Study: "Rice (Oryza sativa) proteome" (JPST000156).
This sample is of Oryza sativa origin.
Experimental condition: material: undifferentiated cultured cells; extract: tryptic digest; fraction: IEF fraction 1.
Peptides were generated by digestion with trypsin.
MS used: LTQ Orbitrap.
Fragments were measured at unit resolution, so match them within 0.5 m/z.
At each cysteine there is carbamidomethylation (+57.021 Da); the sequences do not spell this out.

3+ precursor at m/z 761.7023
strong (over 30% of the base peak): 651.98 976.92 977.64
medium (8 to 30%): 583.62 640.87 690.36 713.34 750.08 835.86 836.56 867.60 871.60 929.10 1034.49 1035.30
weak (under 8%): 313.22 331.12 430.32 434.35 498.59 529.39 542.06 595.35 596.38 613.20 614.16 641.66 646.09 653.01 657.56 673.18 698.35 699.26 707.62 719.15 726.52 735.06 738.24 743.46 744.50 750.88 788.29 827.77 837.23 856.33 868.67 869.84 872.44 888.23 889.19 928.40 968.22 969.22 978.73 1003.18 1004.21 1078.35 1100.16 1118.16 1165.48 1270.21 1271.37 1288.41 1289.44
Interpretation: AGSDPNACDDDGLKPIQVAALR - secure, 99%
PTMs: only the fixed ones; Chemical formula: C94H155N29O35S; Calculated monoisotopic mass: 2282.0961 Da; Precursor error: -4.8 ppm; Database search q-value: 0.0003; Order not shown by the fragments: A1-S3, C8-D9, G12-L13, P15-I16, A19-R22
Fragment assignments: 976.92 -> y18²⁺ | 651.98 -> y18³⁺ | 867.60 -> y8 | 871.60 -> y16²⁺ | 690.36 -> y19³⁺ or y13-NH3²⁺ | 583.62 -> y11²⁺ | 835.86 -> y15²⁺ | 640.87 -> y12²⁺ | 1034.49 -> y19²⁺ | 868.67 -> y8 13C | 928.40 -> y17²⁺ | 331.12 -> b4 | 698.35 -> y13²⁺ | 1003.18 -> b10 | 1288.41 -> b13 | 613.20 -> b7 | 434.35 -> y8²⁺ | 1004.21 -> b10 13C | 1289.44 -> b13 13C | 542.06 -> b6 | 529.39 -> y5 | 657.56 -> y6 | 430.32 -> y4